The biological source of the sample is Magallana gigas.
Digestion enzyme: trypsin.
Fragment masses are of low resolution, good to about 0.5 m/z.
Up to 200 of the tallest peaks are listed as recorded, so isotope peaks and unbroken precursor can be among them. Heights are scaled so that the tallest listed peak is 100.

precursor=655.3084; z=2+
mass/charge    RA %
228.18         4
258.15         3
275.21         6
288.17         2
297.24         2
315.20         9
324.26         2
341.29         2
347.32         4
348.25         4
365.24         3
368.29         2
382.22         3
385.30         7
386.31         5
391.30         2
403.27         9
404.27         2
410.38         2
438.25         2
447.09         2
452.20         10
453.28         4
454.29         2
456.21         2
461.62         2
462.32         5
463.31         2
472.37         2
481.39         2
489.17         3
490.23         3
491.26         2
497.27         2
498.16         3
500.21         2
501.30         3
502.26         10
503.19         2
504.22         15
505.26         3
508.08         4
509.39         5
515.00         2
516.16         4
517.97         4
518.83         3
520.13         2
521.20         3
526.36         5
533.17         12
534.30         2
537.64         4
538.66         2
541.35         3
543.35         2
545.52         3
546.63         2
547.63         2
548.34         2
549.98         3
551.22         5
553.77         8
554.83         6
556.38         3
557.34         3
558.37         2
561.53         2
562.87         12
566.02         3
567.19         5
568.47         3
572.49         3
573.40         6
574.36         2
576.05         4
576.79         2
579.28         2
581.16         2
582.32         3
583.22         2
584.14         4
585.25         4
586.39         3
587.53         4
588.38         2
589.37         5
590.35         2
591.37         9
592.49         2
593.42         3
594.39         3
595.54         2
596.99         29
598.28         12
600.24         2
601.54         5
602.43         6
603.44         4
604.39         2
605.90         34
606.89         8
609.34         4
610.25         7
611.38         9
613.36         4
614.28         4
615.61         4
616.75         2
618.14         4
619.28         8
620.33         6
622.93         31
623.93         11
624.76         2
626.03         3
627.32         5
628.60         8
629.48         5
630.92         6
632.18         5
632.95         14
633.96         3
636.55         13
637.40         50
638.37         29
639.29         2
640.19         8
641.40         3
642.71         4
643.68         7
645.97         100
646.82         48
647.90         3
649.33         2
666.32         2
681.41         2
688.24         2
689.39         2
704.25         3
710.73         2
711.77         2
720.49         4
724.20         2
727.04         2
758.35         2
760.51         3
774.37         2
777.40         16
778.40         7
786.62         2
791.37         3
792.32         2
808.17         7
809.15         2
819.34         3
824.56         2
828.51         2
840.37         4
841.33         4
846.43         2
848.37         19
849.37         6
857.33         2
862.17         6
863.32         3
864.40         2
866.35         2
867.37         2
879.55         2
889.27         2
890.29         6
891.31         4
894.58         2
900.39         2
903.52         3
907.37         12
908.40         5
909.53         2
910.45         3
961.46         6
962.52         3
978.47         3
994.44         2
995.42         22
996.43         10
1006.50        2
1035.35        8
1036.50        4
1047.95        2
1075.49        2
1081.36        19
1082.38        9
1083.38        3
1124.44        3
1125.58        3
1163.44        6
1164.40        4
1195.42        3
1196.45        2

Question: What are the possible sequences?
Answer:
1) NAEFAQM(ox)VQQK | 0.90

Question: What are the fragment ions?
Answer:
ion	m/z
y2	275.21
b3	315.20
y3	403.27
y3 13C	404.27
y4	502.26
y4 13C	503.19
b5-NH3	516.16
b5	533.17
b5 13C	534.30
y9-H2O^2+	553.77
y9^2+	562.87
y10^2+	598.28
parent-H2O^2+	645.97
y5	649.33
y6	777.40
y6 13C	778.40
y7	848.37
y7 13C	849.37
b8	907.37
b8 13C	908.40
y8	995.42
y8 13C	996.43
b9	1035.35
b9 13C	1036.50
b10	1163.44
b10 13C	1164.40

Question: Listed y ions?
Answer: y2, y3, y4, y5, y6, y7, y8, y9 and y10.

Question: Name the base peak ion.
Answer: The peak at m/z 645.97 is parent-H2O^2+: the whole peptide after loss of water.

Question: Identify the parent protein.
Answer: Syntaxin-binding protein 1 (A0A8W8LH53), residues 195 to 205; number of other genes with the same peptide: 2.